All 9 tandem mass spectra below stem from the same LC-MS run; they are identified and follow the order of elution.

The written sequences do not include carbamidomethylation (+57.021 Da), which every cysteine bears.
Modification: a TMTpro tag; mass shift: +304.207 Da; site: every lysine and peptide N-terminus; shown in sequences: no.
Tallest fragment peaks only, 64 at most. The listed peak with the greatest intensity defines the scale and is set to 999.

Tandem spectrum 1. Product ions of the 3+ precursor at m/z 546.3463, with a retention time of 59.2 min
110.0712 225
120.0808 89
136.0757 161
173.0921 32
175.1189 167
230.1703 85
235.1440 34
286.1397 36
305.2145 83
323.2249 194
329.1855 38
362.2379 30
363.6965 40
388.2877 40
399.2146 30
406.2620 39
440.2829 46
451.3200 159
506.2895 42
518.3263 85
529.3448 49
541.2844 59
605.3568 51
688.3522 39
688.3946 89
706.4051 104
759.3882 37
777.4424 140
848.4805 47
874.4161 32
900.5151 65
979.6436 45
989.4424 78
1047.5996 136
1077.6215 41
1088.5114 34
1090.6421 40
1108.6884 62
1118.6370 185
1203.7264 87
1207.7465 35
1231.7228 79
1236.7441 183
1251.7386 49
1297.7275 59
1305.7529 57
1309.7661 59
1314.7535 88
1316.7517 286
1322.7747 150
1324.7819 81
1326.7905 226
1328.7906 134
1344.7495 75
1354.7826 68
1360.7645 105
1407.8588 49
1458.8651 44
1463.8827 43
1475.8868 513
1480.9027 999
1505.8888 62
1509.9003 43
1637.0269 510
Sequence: KLEEQILR (confidence 90%)
Share of listed intensity explained: 16%
Cleavages seen: 5 of 7
Residues the ladder does not order: L2-E3
Annotated peaks: y1 (175.1189), whole tag (305.2145), y4 (529.3448), y7 (900.5151), b3 (979.6436), b4 (1108.6884), b5 (1236.7441), parent (1637.0269)

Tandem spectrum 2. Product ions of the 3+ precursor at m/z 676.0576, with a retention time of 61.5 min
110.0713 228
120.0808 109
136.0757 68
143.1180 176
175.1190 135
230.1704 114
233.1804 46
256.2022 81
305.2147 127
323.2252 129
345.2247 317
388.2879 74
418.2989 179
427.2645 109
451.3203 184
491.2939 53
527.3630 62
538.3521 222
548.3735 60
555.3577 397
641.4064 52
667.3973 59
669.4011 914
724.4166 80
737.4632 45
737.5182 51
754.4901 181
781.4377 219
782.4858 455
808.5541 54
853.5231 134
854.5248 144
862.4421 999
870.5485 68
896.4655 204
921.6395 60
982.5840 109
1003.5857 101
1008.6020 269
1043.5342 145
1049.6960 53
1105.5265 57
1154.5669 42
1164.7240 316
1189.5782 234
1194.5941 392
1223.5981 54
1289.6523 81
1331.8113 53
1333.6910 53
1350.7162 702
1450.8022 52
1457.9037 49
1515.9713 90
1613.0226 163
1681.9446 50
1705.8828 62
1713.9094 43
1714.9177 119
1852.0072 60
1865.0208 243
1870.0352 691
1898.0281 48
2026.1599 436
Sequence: KAIQDPAFSDGIR (confidence 99%)
Share of listed intensity explained: 25%
Cleavages seen: 7 of 12
Residues the ladder does not order: P6-D10, G11-I12
Annotated peaks: Imm-F (120.0808), y1 (175.1190), whole tag (305.2147), y3 (345.2247), b1 (737.5182), b2 (808.5541), y8 (862.4421), b3 (921.6395), b4 (1049.6960), y10 (1105.5265), b5 (1164.7240), y12 (1289.6523), b10 (1681.9446), parent (2026.1599)

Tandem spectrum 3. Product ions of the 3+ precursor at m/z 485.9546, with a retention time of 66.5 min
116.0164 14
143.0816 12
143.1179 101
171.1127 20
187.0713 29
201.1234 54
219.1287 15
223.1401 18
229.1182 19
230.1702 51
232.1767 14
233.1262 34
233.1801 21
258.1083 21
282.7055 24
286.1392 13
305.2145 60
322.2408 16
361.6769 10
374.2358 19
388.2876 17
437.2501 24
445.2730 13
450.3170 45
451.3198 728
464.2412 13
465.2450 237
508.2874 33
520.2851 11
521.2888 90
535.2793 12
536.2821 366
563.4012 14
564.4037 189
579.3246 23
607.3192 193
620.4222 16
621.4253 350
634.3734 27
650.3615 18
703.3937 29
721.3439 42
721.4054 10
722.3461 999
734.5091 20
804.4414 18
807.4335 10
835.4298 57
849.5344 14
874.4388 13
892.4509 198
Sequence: CAADLGLK (confidence 99%)
Share of listed intensity explained: 87%
Cleavages seen: 7 of 7
Residues the ladder does not order: none
Annotated peaks: int(AA) (143.0816), int(LG-CO) (143.1179), int(LG) (171.1127), int(AD) (187.0713), int(DL-CO) (201.1234), int(DL) (229.1182), int(AAD) (258.1083), y2(2+) (282.7055), int(DLG) (286.1392), whole tag (305.2145), a1 (437.2501), y1 (451.3198), b1 (465.2450), a2 (508.2874), b2 (536.2821), y2 (564.4037), a3 (579.3246), b3 (607.3192), y3 (621.4253), b4 (722.3461), y4 (734.5091), a5 (807.4335), b5 (835.4298), y5 (849.5344), b6-H2O (874.4388), b6 (892.4509)

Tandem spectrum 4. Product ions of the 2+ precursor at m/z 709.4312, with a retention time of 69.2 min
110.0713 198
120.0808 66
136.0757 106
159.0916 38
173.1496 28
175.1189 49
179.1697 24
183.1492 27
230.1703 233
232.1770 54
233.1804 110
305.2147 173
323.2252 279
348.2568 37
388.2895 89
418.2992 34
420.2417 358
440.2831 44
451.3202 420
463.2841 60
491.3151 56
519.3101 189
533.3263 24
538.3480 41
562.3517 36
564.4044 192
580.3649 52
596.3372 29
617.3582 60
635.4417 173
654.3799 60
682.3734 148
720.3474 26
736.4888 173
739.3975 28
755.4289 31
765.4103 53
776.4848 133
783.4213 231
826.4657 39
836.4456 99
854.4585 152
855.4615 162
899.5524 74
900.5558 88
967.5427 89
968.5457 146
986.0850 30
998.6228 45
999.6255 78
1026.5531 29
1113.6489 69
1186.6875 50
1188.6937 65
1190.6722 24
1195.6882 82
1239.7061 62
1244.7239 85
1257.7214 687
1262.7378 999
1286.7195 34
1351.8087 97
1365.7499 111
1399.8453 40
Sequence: DVYTALK (confidence 99%)
Share of listed intensity explained: 40%
Cleavages seen: 6 of 6
Residues the ladder does not order: none
Annotated peaks: Imm-Y (136.0757), whole tag (305.2147), b1 (420.2417), y1 (451.3202), a2 (491.3151), b2 (519.3101), y2 (564.4044), y3 (635.4417), a3 (654.3799), b3 (682.3734), y4 (736.4888), a4 (755.4289), b4-H2O (765.4103), b4 (783.4213), a5 (826.4657), b5-H2O (836.4456), b5 (854.4585), b5 isotope (855.4615), y5 (899.5524), b6 (967.5427), y6 (998.6228)

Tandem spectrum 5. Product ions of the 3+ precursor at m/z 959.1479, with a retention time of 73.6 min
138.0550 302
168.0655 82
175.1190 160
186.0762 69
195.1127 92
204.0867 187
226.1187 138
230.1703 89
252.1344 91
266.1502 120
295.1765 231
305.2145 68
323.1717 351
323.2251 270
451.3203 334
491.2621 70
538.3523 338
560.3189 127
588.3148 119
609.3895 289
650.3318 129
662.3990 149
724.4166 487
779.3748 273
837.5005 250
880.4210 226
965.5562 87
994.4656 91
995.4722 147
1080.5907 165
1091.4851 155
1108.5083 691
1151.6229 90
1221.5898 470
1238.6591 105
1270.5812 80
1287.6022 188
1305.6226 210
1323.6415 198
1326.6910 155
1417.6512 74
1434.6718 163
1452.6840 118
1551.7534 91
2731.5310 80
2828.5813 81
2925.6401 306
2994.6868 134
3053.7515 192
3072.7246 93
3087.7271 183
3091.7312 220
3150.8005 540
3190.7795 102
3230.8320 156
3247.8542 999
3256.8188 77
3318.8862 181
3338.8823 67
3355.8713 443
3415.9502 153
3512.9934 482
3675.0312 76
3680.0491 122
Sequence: TEDETNNLTEVSSADQLDASK (confidence 99%)
Share of listed intensity explained: 34%
Cleavages seen: 15 of 20
Residues the ladder does not order: T1-D3, T9-S12
Annotated peaks: whole tag (305.2145), y1 (451.3203), y2 (538.3523), y3 (609.3895), b3 (650.3318), y4 (724.4166), b4 (779.3748), y5 (837.5005), b5 (880.4210), y6 (965.5562), b6 (994.4656), y7 (1080.5907), b7-NH3 (1091.4851), b7 (1108.5083), y8 (1151.6229), b8 (1221.5898), y9 (1238.6591), b9-NH3 (1305.6226)

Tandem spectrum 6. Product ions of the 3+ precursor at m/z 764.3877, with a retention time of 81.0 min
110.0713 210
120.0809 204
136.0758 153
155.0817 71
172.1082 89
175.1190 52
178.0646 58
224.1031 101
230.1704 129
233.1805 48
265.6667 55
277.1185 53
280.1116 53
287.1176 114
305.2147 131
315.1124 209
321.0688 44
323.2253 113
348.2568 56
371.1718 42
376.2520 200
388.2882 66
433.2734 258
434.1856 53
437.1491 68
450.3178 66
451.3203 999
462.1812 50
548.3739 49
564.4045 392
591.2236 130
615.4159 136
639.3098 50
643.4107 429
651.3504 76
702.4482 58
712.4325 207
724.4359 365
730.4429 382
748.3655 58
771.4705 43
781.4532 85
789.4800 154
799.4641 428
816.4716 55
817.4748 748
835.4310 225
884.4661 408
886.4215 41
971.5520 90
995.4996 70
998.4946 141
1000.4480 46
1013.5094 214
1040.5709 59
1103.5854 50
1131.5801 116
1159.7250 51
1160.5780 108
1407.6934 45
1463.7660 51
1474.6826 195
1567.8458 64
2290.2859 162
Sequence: AGPLSSPGCFECCIK (confidence 99%)
Share of listed intensity explained: 73%
Cleavages seen: 12 of 14
Residues the ladder does not order: P3-L4, P7-G8
Annotated peaks: Imm-F (120.0809), int(GP) (155.0817), int(FE) (277.1185), whole tag (305.2147), int(PGC) (315.1124), int(CC) (321.0688), a1 (348.2568), b1 (376.2520), b2 (433.2734), int(CFE) (437.1491), y1 (451.3203), int(PGCF) (462.1812), y2 (564.4045), int(PGCFE) (591.2236), a4 (615.4159), y14(3+) (639.3098), b4 (643.4107), a5 (702.4482), b5-H2O (712.4325), y3 (724.4359), b5 (730.4429), a6 (789.4800), b6-H2O (799.4641), b6 (817.4748), y4 (884.4661), b8 (971.5520), y5-H2O (995.4996), y5 (1013.5094), a9 (1103.5854), b9 (1131.5801), y6 (1160.5780), b11 (1407.6934), y9 (1474.6826)

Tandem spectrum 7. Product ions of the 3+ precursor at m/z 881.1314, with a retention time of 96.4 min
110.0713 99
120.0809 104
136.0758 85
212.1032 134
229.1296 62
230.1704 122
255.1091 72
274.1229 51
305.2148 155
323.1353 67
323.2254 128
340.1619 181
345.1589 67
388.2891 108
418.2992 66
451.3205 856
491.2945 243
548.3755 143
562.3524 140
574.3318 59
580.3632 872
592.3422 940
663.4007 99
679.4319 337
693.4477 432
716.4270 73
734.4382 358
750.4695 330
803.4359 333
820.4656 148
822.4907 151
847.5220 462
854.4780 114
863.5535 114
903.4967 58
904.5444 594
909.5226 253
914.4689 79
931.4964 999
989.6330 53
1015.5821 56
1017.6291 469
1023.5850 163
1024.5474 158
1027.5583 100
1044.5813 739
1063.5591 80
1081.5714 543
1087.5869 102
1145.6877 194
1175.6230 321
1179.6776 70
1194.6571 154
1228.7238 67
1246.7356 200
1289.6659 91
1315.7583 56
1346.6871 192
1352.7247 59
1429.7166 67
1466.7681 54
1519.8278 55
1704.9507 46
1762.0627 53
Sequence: WTPNQLMNGTLGDSELEK (confidence 99%)
Share of listed intensity explained: 61%
Cleavages seen: 16 of 17
Residues the ladder does not order: P3-N4
Annotated peaks: int(PN) (212.1032), whole tag (305.2148), int(PNQ) (340.1619), y1 (451.3205), b1 (491.2945), y2-H2O (562.3524), b2-H2O (574.3318), y2 (580.3632), b2 (592.3422), y3 (693.4477), b4 (803.4359), y4 (822.4907), a5 (903.4967), y5 (909.5226), b5-NH3 (914.4689), b5 (931.4964), y6 (1024.5474), b6-NH3 (1027.5583), b6 (1044.5813), y7-H2O (1063.5591), y7 (1081.5714), b7 (1175.6230), y8 (1194.6571), b8 (1289.6659), b9 (1346.6871), y10 (1352.7247), b10-H2O (1429.7166), y11 (1466.7681)

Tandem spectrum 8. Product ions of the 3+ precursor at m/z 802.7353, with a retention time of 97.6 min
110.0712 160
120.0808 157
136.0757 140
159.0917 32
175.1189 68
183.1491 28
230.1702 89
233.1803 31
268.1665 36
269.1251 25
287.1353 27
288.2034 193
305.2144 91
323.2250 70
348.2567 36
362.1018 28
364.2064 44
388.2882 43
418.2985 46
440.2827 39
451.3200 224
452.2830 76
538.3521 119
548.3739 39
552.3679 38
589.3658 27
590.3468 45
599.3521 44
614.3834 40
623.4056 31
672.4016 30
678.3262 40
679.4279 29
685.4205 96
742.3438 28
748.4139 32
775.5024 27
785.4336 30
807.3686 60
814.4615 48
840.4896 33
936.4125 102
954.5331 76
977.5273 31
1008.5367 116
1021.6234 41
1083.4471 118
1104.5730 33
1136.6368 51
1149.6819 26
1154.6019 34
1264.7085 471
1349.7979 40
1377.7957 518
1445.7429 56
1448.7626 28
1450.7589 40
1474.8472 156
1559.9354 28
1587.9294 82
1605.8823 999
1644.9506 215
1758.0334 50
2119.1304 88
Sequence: DEEEEM[+15.9949]MEVLLDATK (confidence 85%)
Share of listed intensity explained: 12%
Cleavages seen: 7 of 14
Residues the ladder does not order: D1-E3, M7-D12
Annotated peaks: whole tag (305.2144), y1 (451.3200), y2 (552.3679), y3 (623.4056), b3 (678.3262), b4 (807.3686), b5 (936.4125), b6 (1083.4471)

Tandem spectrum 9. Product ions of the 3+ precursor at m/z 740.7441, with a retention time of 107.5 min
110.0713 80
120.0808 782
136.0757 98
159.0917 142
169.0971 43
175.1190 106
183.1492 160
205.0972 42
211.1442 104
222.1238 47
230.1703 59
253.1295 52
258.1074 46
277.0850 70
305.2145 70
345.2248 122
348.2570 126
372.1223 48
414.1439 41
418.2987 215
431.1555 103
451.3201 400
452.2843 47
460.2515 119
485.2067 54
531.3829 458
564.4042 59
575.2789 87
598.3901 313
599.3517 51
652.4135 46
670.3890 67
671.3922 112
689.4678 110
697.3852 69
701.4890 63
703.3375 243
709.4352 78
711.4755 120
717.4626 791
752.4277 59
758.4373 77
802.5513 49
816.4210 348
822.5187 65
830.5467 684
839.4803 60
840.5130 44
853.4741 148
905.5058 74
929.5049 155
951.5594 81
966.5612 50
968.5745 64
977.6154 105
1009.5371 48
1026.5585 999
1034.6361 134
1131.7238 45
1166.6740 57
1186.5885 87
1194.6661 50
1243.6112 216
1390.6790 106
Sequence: LLWLFGCPLLQDDVAR (confidence 99%)
Share of listed intensity explained: 69%
Cleavages seen: 14 of 15
Residues the ladder does not order: V14-A15
Annotated peaks: Imm-F (120.0808), Imm-W (159.0917), y1 (175.1190), int(PL-CO) (183.1492), int(FG) (205.0972), int(PL) (211.1442), whole tag (305.2145), y3 (345.2248), b1 (418.2987), int(PLLQ) (452.2843), y4 (460.2515), b2 (531.3829), y5 (575.2789), a3 (689.4678), y6 (703.3375), b3 (717.4626), a4 (802.5513), y7 (816.4210), b4 (830.5467), y8 (929.5049), b5 (977.6154), y9-NH3 (1009.5371), y9 (1026.5585), b6 (1034.6361), a7 (1166.6740), y10 (1186.5885), b7 (1194.6661), y11 (1243.6112), y12 (1390.6790)

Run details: The sample material stems from Rattus norvegicus. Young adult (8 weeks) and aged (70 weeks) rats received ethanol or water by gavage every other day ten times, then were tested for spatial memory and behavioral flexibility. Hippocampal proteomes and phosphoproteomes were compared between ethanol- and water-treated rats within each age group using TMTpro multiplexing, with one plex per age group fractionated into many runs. Sample details: material: hippocampus; time: young adult (8 weeks old at start); tmt mix: ethanol gavage and water gavage rats; fraction: 6. The proteins were cleaved with trypsin. MS/MS acquired on Q Exactive HF.